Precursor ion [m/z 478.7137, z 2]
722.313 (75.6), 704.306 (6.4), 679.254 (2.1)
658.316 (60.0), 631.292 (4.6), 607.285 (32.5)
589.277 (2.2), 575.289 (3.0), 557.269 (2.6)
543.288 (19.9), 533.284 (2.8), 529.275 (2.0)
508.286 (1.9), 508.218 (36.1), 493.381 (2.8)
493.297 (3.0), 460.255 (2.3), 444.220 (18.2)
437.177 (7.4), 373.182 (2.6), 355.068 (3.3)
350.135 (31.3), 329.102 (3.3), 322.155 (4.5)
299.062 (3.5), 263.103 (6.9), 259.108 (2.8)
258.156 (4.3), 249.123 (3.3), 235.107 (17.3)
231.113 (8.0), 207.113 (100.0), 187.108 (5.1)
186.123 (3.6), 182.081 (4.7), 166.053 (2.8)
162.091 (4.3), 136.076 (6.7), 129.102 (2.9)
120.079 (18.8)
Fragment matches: 166.053 y1 +M(+15.99), 322.155 y2 +R, 437.177 y3 +D, 508.218 y4 +A, 607.285 y5 +V, 722.313 y6 +D, 235.107 b2 +SF, 350.135 b3 +D, 258.156 y2-CH4SO, 373.182 y3-CH4SO, 444.220 y4-CH4SO, 543.288 y5-CH4SO, 589.277 y5-H2O, 658.316 y6-CH4SO, 704.306 y6-H2O, 207.113 a2, 263.103 internal FD, 120.079 immonium F
Proposed sequence: SFDVADRM(+15.99)
Match confidence: almost certain
PTMs: oxidation on M8
Intensity explained: 85%
Backbone bonds with an ion: 6 of 7
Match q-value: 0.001
Protein match: WD repeat- and FYVE domain-containing protein 4 (WDFY4, Q6ZS81)
Location: 2662-2669
Neutral mass: 955.413 Da
Order taken from the database: S1-F2

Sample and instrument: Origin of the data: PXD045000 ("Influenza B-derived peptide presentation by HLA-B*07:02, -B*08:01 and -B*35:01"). The specimen is from Homo sapiens. Conditions of this sample: strain: C1R.B*35:01; material: B-lymphoblastoid cells; genotype: transfected with HLA-B*35:01; treatment: uninfected; extract: HLA class I peptides immunopurified with W6/32 antibody; fraction: pool 6. Keep in mind that nobody digested this sample with a protease before measuring it. Spectra from Q Exactive.